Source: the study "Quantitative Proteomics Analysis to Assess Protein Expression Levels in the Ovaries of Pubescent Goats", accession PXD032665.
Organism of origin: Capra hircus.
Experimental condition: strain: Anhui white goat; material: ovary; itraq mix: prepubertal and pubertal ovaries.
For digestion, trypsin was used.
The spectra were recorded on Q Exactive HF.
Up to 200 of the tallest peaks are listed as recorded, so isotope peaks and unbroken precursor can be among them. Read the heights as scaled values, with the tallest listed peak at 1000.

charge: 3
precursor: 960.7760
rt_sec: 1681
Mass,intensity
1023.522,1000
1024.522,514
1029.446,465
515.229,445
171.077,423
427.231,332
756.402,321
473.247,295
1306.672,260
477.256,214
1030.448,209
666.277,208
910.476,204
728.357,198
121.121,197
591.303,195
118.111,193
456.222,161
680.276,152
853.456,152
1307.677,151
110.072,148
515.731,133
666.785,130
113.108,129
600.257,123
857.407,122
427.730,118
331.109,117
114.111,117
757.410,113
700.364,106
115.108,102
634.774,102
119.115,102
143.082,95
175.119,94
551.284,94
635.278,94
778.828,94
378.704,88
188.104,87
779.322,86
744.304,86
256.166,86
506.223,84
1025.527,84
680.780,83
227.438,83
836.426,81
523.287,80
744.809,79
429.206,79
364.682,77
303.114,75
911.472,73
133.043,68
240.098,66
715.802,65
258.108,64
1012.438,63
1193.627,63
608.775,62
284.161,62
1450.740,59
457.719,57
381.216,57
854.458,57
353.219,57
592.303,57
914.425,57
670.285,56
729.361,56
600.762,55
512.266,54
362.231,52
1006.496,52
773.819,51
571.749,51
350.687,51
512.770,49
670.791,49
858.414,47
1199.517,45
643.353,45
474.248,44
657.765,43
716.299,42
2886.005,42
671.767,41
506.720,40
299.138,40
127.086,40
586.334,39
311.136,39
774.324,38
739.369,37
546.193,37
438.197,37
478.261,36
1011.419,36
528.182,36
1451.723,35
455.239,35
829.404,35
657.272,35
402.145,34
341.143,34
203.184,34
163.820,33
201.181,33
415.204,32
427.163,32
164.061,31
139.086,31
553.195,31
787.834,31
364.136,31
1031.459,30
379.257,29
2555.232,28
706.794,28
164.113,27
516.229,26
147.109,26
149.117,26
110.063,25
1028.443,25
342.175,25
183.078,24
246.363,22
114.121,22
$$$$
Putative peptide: (+304.21)-GDNHEGDP(+15.99)GC(+57.02)AGSP(+15.99)GLP(+15.99)GPP(+15.99)GLP(+15.99)GQR 0.75
Peak labels: 110.072 [imm. H], 113.108 [reporter ion], 114.111 [reporter ion], 114.121 [reporter ion], 115.108 [reporter ion], 118.111 [reporter ion], 119.115 [reporter ion], 121.121 [reporter ion], 133.043 [imm. C(cam)], 143.082 [internal P(+15.99)G-CO], 171.077 [internal P(+15.99)G], 175.119 [y1], 240.098 [internal GSP(+15.99)-H2O], 258.108 [internal GSP(+15.99)], 284.161 [internal P(+15.99)GL], 331.109 [internal P(+15.99)GC(+57.02)], 362.231 [b1], 364.682 [b4++], 378.704 [y7++], 381.216 [internal LP(+15.99)GP], 402.145 [internal P(+15.99)GC(+57.02)A], 427.231 [y8++], 427.730 [y8++ isotope], 429.206 [b5++], 438.197 [internal P(+15.99)GPP(+15.99)G], 455.239 [y4-H2O], 456.222 [y4-NH3], 457.719 [b6++], 473.247 [y4], 474.248 [y4 isotope], 477.256 [b2], 478.261 [b2 isotope], 506.223 [b7-H2O++], 506.720 [b7-H2O++ isotope], 512.266 [y10++], 512.770 [y10++ isotope], 515.229 [b7++], 515.731 [b7++ isotope], 516.229 [b7++ 2nd isotope], 551.284 [internal P(+15.99)GLP(+15.99)GP], 571.749 [b8++], 586.334 [y5], 591.303 [b3], 592.303 [b3 isotope], 600.257 [b9++], 600.762 [b9++ isotope], 643.353 [y6], 671.767 [b10-NH3++], 680.276 [b10++], 680.780 [b10++ isotope], 700.364 [a4], 706.794 [b11-H2O++], 715.802 [b11++], 716.299 [b11++ isotope], 728.357 [b4], 729.361 [b4 isotope], 739.369 [y7-NH3], 744.304 [b12++], 744.809 [b12++ isotope], 756.402 [y7], 757.410 [y7 isotope], 778.828 [b13-H2O++], 787.834 [b13++], 836.426 [y8-NH3], 853.456 [y8], 854.458 [y8 isotope], 857.407 [b5], 858.414 [b5 isotope], 910.476 [y9], 911.472 [y9 isotope], 914.425 [b6], 1006.496 [y10-NH3], 1012.438 [b7-NH3], 1023.522 [y10], 1024.522 [y10 isotope], 1025.527 [y10 2nd isotope], 1029.446 [b7], 1030.448 [b7 isotope], 1031.459 [b7 2nd isotope], 1193.627 [y12], 1199.517 [b9], 1306.672 [y13], 1307.677 [y13 isotope], 1450.740 [y15]